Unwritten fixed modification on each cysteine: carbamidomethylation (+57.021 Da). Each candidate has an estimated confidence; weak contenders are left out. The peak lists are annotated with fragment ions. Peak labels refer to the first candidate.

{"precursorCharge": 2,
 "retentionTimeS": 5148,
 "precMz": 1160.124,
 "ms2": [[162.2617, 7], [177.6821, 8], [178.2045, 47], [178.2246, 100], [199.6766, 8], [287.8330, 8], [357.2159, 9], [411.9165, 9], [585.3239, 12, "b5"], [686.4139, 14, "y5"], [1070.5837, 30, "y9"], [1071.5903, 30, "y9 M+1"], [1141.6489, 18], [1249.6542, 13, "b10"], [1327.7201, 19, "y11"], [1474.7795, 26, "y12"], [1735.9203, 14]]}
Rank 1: KEDLVFIFWAPESAPLK[GG]SK (confidence 75%) / KEDLVFIFWAPESAPLKSK[GG] (confidence 15%)
The doubt is over which residue is modified.

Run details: In terms of species, the sample is from Homo sapiens. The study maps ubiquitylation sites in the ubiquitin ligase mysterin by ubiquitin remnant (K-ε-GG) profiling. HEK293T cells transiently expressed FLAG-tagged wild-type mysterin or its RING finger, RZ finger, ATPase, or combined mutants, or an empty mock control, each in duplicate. The sample: strain: HEK293T; material: cells; genotype: mysterin RING finger and RZ finger mutant (H4014N/H4509A) overexpression; extract: K-ε-GG ubiquitin remnant peptide enrichment. The protein sample was treated with trypsin for digestion. Acquisition details: instrument Orbitrap Fusion Lumos, fragmentation HCD.